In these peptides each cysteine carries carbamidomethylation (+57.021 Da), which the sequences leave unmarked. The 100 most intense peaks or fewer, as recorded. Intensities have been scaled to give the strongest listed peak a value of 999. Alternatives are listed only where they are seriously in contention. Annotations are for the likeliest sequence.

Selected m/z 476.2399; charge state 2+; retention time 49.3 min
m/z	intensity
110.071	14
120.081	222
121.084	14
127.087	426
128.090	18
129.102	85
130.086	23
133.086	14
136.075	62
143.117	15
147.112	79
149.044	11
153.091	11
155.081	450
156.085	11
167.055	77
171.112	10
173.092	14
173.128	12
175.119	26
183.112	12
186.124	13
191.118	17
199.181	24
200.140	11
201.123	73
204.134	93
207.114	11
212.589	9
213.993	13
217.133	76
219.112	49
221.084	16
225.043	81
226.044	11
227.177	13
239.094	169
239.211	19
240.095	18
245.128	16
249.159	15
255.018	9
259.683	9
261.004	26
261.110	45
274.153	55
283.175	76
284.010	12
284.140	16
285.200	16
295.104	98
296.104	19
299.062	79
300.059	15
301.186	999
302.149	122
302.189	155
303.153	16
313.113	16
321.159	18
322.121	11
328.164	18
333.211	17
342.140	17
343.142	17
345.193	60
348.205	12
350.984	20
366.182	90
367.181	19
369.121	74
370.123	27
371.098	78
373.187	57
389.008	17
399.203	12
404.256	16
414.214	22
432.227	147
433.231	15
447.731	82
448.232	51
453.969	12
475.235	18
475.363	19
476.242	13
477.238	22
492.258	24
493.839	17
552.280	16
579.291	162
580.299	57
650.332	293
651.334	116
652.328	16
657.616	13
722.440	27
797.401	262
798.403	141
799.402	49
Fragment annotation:
120.081: Imm-F
121.084: Imm-F iso1
127.087: a2
128.090: a2 iso1
129.102: y1-H2O
130.086: y1-NH3
147.112: y1
155.081: b2
156.085: b2 iso1
186.124: y2-H2O
191.118: int(FA-CO)
204.134: y2
217.133: int(PF-CO)
219.112: int(FA)
245.128: int(PF)
274.153: a3
283.175: y3-H2O
284.140: b3-H2O
301.186: y3
302.149: b3
302.189: y3 iso1
303.153: b3 iso1
345.193: a4
366.182: int(FAF)
373.187: b4
399.203: y7²⁺
414.214: y4-H2O
432.227: y4
433.231: y4 iso1
447.731: y8²⁺
448.232: y8²⁺ iso1
476.242: precursor²⁺
579.291: y5
580.299: y5 iso1
650.332: y6
651.334: y6 iso1
797.401: y7
798.403: y7 iso1
799.402: y7 iso2
Match: GPFAFMPGK (99%)
Molecular formula: C46H66N10O10S; Share of listed intensity explained: 74%; Protein match: Unconventional prefoldin RPB5 interactor 1 (URI1, O94763); Residues: 81-89; Protein's organism: Homo sapiens; Measured neutral mass: 950.465 Da; Order taken from the database: none

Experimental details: Sample from Homo sapiens. The method of fragmentation was HCD.